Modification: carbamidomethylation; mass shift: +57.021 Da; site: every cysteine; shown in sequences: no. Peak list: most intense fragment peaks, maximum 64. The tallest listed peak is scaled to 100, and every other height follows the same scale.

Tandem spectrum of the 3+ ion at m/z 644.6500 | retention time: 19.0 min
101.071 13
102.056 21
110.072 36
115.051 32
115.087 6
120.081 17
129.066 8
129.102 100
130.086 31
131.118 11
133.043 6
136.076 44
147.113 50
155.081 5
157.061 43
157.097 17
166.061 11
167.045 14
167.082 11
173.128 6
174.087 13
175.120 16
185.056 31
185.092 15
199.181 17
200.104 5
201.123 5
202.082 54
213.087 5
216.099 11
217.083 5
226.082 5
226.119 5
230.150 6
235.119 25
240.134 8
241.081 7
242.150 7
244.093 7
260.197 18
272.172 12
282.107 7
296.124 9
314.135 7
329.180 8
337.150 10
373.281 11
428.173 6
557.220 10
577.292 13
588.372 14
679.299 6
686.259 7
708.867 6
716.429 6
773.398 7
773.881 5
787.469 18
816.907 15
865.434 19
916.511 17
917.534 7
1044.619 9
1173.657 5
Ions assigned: y1 +K = 147.11, y2 +I = 260.20, y3 +L = 373.28, y5 +SQ = 588.37, y6 +Q = 716.43, y7 +A = 787.47, y8 +E = 916.51, y10 +EK = 1173.66, y12++ +NE = 708.87, y13++ +E = 773.40, y14++ +S = 816.91, y15++ +P = 865.43, y15+++ = 577.29, b2 +SN = 202.08, y1-H2O = 129.10, y1-NH3 = 130.09, b2-NH3 = 185.06, b3-NH3 = 282.11, a2 = 174.09, int(PSE-H2O) = 296.12, int(PSE) = 314.14, int(KEA) = 329.18, int(PSENE) = 557.22, int(PSENEE) = 686.26, Q immonium = 101.07, E immonium = 102.06
Putative IDs:
1) SNPSENEEKEAQSQLIK picked at isotope +1, probability 90%
Molecular formula: C79H131N23O33; Theoretical neutral mass: 1929.9280 Da; Share of listed intensity explained: 52%; Protein: DnaJ homolog subfamily C member 3 (DNAJC3, Q13217); Organism: Homo sapiens; Stretches of unproven order: S1-N2, N6-E7, E8-K9, S13-Q14

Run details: The origin of the sample is Homo sapiens. Enzymatic digestion was performed using trypsin. Fragmentation technique: HCD.